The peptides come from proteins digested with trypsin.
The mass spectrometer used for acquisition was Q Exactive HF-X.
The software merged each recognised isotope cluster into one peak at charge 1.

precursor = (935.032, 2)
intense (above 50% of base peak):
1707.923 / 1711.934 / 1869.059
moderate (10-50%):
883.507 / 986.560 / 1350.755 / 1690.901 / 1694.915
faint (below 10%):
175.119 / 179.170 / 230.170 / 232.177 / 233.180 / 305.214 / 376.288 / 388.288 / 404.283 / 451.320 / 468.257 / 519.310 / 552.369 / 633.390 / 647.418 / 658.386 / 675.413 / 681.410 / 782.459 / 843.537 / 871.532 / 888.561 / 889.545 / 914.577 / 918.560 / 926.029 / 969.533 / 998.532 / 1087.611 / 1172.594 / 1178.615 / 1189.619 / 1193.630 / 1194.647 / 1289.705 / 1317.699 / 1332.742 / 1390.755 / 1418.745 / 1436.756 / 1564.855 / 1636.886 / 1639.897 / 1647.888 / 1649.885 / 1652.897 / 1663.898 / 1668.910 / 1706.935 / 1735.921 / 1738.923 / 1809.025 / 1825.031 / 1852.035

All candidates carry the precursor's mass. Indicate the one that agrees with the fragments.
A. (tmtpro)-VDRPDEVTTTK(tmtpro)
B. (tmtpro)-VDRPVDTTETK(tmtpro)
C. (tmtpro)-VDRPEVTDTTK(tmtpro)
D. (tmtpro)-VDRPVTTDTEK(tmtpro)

The answer is (tmtpro)-VDRPVDTTETK(tmtpro), option B.

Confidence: confident
Fragment annotation: {"1869.059": "p", "986.560": "b6", "1350.755": "y9", "883.507": "y5", "1194.647": "y8", "675.413": "b3", "1317.699": "b9", "451.320": "y1", "552.369": "y2", "519.310": "b2", "305.214": "tag ion", "926.029": "p-H2O++", "969.533": "b6-NH3", "1418.745": "b10", "468.257": "int. DRPV", "404.283": "b1", "1289.705": "a9", "871.532": "b5", "843.537": "a5", "658.386": "b3-NH3", "1390.755": "a10", "998.532": "y6", "681.410": "y3", "1087.611": "b7", "647.418": "a3", "1332.742": "y9-H2O", "782.459": "y4", "376.288": "a1"}